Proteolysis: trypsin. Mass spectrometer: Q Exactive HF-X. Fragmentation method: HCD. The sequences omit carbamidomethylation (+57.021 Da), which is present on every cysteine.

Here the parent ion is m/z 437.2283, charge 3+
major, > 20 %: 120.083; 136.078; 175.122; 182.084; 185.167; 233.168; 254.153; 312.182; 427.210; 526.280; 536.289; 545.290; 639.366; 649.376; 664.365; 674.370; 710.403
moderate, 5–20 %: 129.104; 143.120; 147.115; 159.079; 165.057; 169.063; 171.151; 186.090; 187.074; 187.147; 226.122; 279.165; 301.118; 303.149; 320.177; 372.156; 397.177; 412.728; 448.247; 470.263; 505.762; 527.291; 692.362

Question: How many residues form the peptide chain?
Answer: Residue count: 12.

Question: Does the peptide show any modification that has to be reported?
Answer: No.

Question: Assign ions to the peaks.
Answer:
* 175.122 = y1+ +R
* 312.182 = y2+ +H
* 427.210 = y3+ +D
* 526.280 = y4+ +V
* 639.366 = y5+ +L
* 710.403 = y6+ +A
* 412.728 = y7++ +N
* 448.247 = y8++ +A
* 505.762 = y9++ +D
* 187.074 = b2+ +EG
* 169.063 = b2-H2O+
* 397.177 = b4-H2O+
* 159.079 = a2+
* 301.118 = internal DAN
* 372.156 = internal DANA

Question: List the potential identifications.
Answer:
- EGIDANALVDHR	99%

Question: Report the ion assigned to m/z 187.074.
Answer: The peak at m/z 187.074 is b2+: the first 2 residues (EG), charge 1+.